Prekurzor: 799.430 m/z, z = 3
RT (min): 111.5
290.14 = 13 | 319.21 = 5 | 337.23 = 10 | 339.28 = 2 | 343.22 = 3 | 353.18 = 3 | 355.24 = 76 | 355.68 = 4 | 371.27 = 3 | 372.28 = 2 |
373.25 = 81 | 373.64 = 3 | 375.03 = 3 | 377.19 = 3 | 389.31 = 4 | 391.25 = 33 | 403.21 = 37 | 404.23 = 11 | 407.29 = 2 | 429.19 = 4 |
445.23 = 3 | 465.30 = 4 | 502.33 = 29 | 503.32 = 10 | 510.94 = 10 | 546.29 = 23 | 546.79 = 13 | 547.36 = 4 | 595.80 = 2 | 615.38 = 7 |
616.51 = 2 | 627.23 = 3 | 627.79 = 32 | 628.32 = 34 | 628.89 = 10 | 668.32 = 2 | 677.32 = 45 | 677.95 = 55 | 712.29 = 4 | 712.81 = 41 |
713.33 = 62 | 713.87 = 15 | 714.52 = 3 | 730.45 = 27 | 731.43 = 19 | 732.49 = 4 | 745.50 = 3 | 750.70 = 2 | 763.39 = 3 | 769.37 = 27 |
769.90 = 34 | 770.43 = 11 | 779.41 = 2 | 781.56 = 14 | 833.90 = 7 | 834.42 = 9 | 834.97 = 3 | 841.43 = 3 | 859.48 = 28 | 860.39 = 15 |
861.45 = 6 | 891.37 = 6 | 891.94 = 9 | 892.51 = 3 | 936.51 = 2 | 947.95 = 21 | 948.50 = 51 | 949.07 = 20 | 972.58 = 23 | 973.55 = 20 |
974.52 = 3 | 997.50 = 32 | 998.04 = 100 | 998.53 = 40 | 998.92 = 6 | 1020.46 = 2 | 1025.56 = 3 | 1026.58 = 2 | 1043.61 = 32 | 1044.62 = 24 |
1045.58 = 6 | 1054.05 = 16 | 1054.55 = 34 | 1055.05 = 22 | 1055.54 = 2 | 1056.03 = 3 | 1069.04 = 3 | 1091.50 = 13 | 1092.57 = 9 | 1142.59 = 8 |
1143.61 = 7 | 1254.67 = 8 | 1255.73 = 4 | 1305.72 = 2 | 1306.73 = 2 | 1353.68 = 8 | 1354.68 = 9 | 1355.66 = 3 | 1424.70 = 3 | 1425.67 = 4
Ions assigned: y(2) (290.14), y(3) (403.21), y(4) (502.33), y(5) (615.38), y(6) (730.45), y(7) (859.48), y(8) (972.58), y(9) (1043.61), y(10) (1142.59), y(11) (1305.72), b(6)++ (510.94), b(7) (1091.50), b(7)++ (546.29), b(8) (1254.67), b(9) (1353.68), b(9)++ (677.32), b(10) (1424.70), b(10)++ (713.33), b(11)++ (769.90), b(12)++ (834.42), b(13)++ (891.94), b(14)++ (947.95), b(15)++ (997.50), b(16)++ (1054.55), y(7)-H2O (841.43), y(9)-H2O (1025.56), y(3) 13C (404.23), y(4) 13C (503.32), y(5) 13C (616.51), y(7) 13C (860.39), y(9) 13C (1044.62), b(7) 13C (1092.57), y(10) 13C (1143.61), b(8) 13C (1255.73)
Top hit: (tmtpro)-LALEC(cam)EAYVAIEDIVIDR, 99%
PTMs: a TMTpro tag on the N-terminus and carbamidomethylation on C5 | Theoretical neutral mass: 2395.2630 Da | Protein's organism: Streptomyces formicae | Measured neutral mass: 2395.268 Da | Peptide ends: one end was not made by the enzyme

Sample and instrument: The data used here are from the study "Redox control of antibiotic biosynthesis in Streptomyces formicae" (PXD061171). The sample was prepared from Streptomyces formicae. Recorded for this sample: material: whole-cell biomass; medium: SFM agar; time: 5 days growth. The protease used was trypsin. The spectra come from Orbitrap Eclipse, and fragmentation was by CID. MS2 resolution: low (0.5 m/z tolerance).